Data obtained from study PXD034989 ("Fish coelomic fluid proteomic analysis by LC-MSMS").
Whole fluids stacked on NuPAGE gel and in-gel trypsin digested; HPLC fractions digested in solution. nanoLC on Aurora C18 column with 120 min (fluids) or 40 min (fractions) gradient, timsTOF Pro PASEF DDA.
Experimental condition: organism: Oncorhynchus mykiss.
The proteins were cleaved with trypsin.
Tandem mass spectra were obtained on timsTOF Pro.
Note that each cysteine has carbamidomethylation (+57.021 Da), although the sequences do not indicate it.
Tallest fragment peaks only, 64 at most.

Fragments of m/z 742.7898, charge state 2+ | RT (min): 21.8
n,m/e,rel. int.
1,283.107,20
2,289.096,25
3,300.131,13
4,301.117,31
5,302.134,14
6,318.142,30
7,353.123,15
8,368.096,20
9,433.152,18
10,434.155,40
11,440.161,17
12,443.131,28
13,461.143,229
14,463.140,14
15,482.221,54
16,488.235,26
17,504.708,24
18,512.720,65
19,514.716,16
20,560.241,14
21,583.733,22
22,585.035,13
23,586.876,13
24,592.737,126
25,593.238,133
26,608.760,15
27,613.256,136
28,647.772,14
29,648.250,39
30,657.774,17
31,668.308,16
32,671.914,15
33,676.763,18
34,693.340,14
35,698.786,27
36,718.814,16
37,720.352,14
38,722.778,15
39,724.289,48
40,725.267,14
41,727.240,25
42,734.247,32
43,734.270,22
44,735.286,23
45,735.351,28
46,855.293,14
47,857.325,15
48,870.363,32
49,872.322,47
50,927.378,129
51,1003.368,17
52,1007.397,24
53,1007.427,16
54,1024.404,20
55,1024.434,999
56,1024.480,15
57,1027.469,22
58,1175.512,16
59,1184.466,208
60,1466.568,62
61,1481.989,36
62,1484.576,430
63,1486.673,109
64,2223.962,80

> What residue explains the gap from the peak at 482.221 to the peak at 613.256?
Difference 131.035, in line with methionine (M) (residue mass 131.040).

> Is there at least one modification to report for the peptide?
Negative.

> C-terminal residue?
Arginine (R).

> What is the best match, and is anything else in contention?
DGQCPGEQMCFR
Assignment confidence: secure, 99%
Next best: none in contention

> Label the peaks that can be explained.
482.221: y3
613.256: y4
870.363: y6
927.378: y7
1024.434: y8
512.720: y8^2
1184.466: y9
592.737: y9^2
301.117: b3
461.143: b4
872.322: b8
1003.368: b9
724.289: y5-NH3
1007.397: y8-NH3
583.733: y9-H2O^2
647.772: y10-H2O^2
648.250: y10-NH3^2
676.763: y11-NH3^2
283.107: b3-H2O
443.131: b4-H2O
727.240: b7-NH3
855.293: b8-NH3
433.152: a4
734.270: prec-NH3^2
1484.576: prec
289.096: internal QC
593.238: y9^2 M+1

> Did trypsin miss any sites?
No, none.

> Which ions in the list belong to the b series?
b3, b4, b8 and b9.